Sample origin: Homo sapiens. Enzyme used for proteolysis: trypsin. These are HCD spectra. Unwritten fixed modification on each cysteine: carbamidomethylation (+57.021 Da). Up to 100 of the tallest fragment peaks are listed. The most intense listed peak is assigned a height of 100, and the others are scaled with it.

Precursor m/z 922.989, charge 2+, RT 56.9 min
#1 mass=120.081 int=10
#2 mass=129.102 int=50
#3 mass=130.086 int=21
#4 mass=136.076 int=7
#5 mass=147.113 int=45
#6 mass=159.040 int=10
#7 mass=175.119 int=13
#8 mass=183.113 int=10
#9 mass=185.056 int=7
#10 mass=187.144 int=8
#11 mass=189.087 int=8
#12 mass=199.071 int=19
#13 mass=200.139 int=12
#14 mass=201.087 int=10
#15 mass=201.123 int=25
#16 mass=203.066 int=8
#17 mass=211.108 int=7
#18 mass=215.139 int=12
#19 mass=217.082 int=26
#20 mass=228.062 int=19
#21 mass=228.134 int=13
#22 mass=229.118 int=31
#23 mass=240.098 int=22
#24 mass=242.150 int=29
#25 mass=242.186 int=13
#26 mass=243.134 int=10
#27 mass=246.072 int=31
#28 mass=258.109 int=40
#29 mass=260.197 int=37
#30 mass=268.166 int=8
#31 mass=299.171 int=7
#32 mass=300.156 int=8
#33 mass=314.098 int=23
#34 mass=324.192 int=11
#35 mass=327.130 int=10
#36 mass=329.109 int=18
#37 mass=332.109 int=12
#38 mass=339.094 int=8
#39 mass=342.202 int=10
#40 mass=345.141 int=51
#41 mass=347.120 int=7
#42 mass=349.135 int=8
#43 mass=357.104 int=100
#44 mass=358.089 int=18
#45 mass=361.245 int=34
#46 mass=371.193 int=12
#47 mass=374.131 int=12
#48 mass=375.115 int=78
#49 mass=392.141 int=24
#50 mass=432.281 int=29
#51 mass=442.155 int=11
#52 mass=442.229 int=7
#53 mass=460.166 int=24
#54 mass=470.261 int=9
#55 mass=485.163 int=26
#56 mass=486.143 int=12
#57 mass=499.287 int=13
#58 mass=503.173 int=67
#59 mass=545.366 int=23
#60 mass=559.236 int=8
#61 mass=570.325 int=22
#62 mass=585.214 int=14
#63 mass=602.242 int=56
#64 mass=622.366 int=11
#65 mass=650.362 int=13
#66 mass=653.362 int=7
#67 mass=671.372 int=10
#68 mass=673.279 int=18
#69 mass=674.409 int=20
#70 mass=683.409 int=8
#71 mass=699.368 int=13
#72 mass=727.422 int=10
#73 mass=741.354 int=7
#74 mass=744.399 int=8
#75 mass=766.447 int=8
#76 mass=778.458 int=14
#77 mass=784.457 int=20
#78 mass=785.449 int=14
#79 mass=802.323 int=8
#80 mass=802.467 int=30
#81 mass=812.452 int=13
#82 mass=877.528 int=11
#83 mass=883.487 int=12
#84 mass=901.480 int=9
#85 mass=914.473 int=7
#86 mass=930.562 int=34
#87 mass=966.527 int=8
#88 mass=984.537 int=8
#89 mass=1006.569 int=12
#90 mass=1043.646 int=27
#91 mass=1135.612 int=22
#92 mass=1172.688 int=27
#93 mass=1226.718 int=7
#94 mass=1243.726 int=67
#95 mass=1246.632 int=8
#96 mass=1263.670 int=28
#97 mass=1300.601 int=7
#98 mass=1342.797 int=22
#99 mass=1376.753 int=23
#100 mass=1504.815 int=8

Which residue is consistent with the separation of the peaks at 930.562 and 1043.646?
The step is 113.084; leucine or isoleucine (L/I) has residue mass 113.084 and matches it.

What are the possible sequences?
(+43.01)-DSEQVAELKQELATLK [0.99]

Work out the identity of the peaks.
- y1, 147.113
- y2, 260.197
- y3, 361.245
- y4, 432.281
- y5, 545.366
- y6, 674.409
- y7, 802.467
- y8, 930.562
- y9, 1043.646
- y10, 1172.688
- y11, 1243.726
- y11++, 622.366
- y12, 1342.797
- b1, 159.040
- b2, 246.072
- b3, 375.115
- b4, 503.173
- b5, 602.242
- b6, 673.279
- b7, 802.323
- b11, 1300.601
- y1-H2O, 129.102
- y1-NH3, 130.086
- y2-H2O, 242.186
- y7-H2O, 784.457
- y13-NH3++, 727.422
- b2-H2O, 228.062
- b3-H2O, 357.104
- b4-H2O, 485.163
- b4-NH3, 486.143
- b5-NH3, 585.214
- a3, 347.120
- prec-NH3++, 914.473
- internal TL-CO, 187.144
- internal SE-CO, 189.087
- internal SE-H2O, 199.071
- internal QV-CO, 200.139
- internal AE, 201.087
- internal TL, 215.139
- internal SE, 217.082
- internal QV, 228.134
- internal EQ-H2O, 240.098
- internal EL, 243.134
- internal EQ, 258.109
- internal QVA, 299.171
- internal VAE, 300.156
- internal SEQ-H2O, 327.130
- internal SEQ, 345.141
- internal QEL, 371.193
- internal QELA, 442.229
- internal ELKQ, 499.287

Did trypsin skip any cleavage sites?
The sequence shows 1: after K9.